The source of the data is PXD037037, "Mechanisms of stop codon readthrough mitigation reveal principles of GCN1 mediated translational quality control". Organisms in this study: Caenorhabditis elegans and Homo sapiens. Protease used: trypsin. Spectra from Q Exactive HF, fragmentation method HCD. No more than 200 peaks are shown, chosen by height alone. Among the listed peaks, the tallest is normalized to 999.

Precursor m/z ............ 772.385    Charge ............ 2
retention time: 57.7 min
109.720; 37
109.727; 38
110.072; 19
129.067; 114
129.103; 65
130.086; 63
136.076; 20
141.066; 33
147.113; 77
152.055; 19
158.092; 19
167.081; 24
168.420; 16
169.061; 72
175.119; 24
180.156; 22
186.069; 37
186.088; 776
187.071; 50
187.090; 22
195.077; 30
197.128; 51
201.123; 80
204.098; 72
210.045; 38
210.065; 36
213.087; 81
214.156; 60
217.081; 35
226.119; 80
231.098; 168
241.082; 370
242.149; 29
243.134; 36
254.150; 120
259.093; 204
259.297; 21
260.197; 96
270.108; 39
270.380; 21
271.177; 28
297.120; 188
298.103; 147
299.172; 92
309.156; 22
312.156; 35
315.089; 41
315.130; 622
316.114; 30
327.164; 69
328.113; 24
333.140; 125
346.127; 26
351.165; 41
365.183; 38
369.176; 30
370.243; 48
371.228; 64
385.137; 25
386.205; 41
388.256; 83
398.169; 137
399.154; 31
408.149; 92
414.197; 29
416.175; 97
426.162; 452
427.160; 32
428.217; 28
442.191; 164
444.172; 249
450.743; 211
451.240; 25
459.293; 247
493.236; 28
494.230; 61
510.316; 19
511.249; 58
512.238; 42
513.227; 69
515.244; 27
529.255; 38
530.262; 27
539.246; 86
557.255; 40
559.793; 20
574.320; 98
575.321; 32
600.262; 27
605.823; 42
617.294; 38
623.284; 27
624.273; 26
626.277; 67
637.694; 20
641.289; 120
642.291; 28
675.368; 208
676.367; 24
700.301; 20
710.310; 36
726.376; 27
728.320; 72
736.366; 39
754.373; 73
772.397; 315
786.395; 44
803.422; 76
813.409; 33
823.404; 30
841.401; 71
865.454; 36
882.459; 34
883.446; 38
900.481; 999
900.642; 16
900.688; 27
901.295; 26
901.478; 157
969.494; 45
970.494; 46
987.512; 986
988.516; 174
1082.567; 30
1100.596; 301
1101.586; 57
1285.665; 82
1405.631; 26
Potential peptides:
1. EEGQISPQTDAQLK 99%
PTMs: none | Source protein: ATP synthase subunit alpha, mitochondrial (atp-1, Q9XXK1)
Assigned peaks: 147.113 y1, 260.197 y2, 388.256 y3, 459.293 y4, 574.320 y5, 675.368 y6, 803.422 y7, 900.481 y8, 450.743 y8++, 987.512 y9, 1100.596 y10, 1285.665 y12, 259.093 b2, 316.114 b3, 444.172 b4, 557.255 b5, 129.103 y1-H2O, 130.086 y1-NH3, 370.243 y3-H2O, 371.228 y3-NH3, 786.395 y7-NH3, 883.446 y8-NH3, 969.494 y9-H2O, 605.823 y11-H2O++, 241.082 b2-H2O, 298.103 b3-H2O, 426.162 b4-H2O, 539.246 b5-H2O, 626.277 b6-H2O, 231.098 a2, 416.175 a4, 158.092 int. GQ-CO, 169.061 int. EG-H2O, 186.088 int. GQ, 187.071 int. EG, 201.123 int. IS, 214.156 int. QI-CO, 217.081 int. TD, 226.119 int. PQ, 242.149 int. QI, 297.120 int. EGQ-H2O, 299.172 int. GQI, 309.156 int. PQT-H2O, 315.130 int. EGQ, 327.164 int. PQT, 386.205 int. GQIS, 414.197 int. SPQT, 428.217 int. EGQI, 442.191 int. PQTD, 513.227 int. PQTDA, 641.289 int. PQTDAQ, 187.090 int. GQ isotope, 451.240 y8++ isotope, 575.321 y5 isotope, 642.291 int. PQTDAQ isotope, 676.367 y6 isotope, 970.494 y9-H2O isotope, 988.516 y9 isotope